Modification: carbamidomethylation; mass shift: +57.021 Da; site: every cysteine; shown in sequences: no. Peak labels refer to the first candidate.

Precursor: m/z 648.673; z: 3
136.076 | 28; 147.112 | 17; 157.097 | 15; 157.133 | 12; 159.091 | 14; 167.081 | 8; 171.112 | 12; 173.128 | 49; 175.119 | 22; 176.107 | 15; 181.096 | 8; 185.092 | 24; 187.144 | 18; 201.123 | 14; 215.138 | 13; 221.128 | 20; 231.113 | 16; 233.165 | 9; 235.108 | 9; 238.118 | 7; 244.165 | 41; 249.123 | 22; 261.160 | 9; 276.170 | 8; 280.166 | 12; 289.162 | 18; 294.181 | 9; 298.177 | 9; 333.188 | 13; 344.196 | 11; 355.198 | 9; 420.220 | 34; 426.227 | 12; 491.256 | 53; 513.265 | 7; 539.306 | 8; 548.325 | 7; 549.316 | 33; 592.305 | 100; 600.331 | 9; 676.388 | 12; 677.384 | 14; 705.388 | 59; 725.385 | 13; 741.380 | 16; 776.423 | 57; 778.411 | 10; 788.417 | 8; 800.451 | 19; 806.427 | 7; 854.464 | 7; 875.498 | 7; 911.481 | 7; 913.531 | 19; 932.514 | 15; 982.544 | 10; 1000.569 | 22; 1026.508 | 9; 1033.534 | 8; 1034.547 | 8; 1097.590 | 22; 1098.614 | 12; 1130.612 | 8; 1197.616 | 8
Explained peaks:
175.119  y1 +R
276.170  y2 +T
333.188  y3 +G
420.220  y4 +S
491.256  y5 +A
592.305  y6 +T
705.388  y7 +I
776.423  y8 +A
875.498  y9 +V
932.514  y10 +G
1130.612  y12 +PT
741.380  y15(2+) +TYS
249.123  b2 +FT
231.113  b2-18
344.196  b3-18
221.128  a2
157.097  int GV
167.081  int SP-18
171.112  int VA
185.092  int SP
187.144  int TI-28
215.138  int TI
355.198  int PTGV
136.076  immonium Y
ID: FTITTYSPTGVAITASGTR - 99%
Calculated mass: 1943.0000 Da; Backbone bonds with an ion: 13 of 18; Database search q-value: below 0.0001; Precursor neutral mass: 1942.997 Da; Residues whose order the peaks leave open: F1-T2, I3-T4, T5-S7, P8-T9

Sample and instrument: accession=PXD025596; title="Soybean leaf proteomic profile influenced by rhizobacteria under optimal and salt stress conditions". Sample organism: Glycine max. The protease used was trypsin. For these measurements the instrument was Q Exactive HF.